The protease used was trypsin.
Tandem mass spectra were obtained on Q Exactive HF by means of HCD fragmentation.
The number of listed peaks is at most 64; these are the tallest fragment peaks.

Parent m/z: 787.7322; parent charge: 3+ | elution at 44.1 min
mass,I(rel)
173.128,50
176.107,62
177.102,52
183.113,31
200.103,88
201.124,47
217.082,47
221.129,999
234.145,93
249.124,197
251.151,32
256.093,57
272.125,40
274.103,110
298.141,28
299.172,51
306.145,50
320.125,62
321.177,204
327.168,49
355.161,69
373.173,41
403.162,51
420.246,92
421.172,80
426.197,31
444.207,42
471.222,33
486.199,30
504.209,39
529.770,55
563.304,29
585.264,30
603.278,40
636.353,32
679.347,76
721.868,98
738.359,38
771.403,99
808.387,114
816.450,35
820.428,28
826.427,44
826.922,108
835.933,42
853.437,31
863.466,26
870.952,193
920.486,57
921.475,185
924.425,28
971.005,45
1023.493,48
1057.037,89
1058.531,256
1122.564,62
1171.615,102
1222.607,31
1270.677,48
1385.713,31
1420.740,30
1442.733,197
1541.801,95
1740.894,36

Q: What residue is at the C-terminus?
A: Lysine, written K.

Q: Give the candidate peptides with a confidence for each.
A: TFGDTVAQVGDVLHLEC(cam)VVSSK (prob. 99%)

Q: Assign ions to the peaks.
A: 173.128 is internal TV-CO; 183.113 is internal TV-H2O; 200.103 is internal AQ; 201.124 is internal TV; 217.082 is internal DT; 221.129 is a2; 234.145 is y2; 249.124 is b2; 251.151 is internal LH; 256.093 is internal GDT-H2O; 272.125 is internal VGD; 274.103 is internal GDT; 299.172 is internal VAQ; 306.145 is b3; 320.125 is internal FGD; 321.177 is y3; 373.173 is internal GDTV; 403.162 is b4-H2O; 420.246 is y4; 421.172 is b4; 504.209 is b5-H2O; 529.770 is y9++; 603.278 is b6-H2O; 679.347 is y6; 721.868 is y13++; 771.403 is y14++; 808.387 is y7; 826.427 is y15-H2O++; 826.922 is y15-NH3++; 870.952 is y16++; 920.486 is y17++; 921.475 is y8; 971.005 is y18++; 1057.037 is y20++; 1058.531 is y9; 1171.615 is y10; 1270.677 is y11; 1385.713 is y12; 1442.733 is y13; 1541.801 is y14; 1740.894 is y16

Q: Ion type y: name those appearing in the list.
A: y2, y3, y4, y6, y7, y8, y9, y10, y11, y12, y13, y14, y16, y17, y18 and y20.

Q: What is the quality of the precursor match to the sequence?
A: Referenced to the computed m/z of 787.7300, the error is +2.8 ppm.